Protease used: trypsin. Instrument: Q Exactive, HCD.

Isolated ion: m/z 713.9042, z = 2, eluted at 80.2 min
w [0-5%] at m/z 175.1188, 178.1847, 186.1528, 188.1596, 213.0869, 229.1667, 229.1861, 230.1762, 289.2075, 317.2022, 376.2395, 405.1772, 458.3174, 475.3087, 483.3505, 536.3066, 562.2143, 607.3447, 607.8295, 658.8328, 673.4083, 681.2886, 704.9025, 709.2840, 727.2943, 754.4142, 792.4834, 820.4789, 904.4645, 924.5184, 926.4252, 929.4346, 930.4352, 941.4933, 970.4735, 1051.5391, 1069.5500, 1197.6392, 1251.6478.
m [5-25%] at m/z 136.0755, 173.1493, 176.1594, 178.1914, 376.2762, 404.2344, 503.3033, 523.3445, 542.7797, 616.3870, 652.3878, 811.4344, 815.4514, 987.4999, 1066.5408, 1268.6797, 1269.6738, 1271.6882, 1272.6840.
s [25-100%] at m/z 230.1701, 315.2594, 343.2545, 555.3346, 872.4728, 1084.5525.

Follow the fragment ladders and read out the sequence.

The precursor ion at m/z 713.9042 carries charge 2+, so its neutral mass is 1425.794 Da.

In the y series, reading runs from the C-terminus and begins at water plus a proton (19.018):
y1 376.2762: +357.2584 = K(+229.16)
y2 523.3445: +147.0683 = F
y3 652.3878: +129.0433 = E
y4 815.4514: +163.0636 = Y
y5 872.4728: +57.0214 = G
y6 987.4999: +115.0271 = D
y7 1084.5525: +97.0526 = P
What remains between the final y ion and the whole peptide (MH+)? 342.25 = L/I with the terminal +229.16

Beginning at a proton (1.007), read the b ions from the N-terminus:
b1 343.2545: +342.2472 = L/I with the terminal +229.16
b3 555.3346: +212.0801 = a gap that fits D + P (order open)
b 904.4645: +349.1299 = a gap that fits W + Y (order open)
b 1051.5391: +147.0746 = F
The whole peptide (MH+ - H2O) lies 357.25 above the last b ion, matching K(+229.16)

The match is the peptide [TMT6plex]-LPDGYEFK[TMT6plex]. Its calculated mass is 1425.791 Da. The steps do not tell L from I, so the letters chosen there are not shown by the ladders.

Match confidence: very high, 99%
Annotation: imm. Y (136.0755); int. PD (213.0869); intact tag (230.1701); a1 (315.2594); b1 (343.2545); y1 (376.2762); y2 (523.3445); y7^2+ (542.7797); b3 (555.3346); int. PDGYE (562.2143); y3 (652.3878); precursor-18^2+ (704.9025); int. PDGYEF (709.2840); y4 (815.4514); y5 (872.4728); b6 (904.4645); y6-17 (970.4735); y6 (987.4999); b7 (1051.5391); y7-18 (1066.5408); y7 (1084.5525)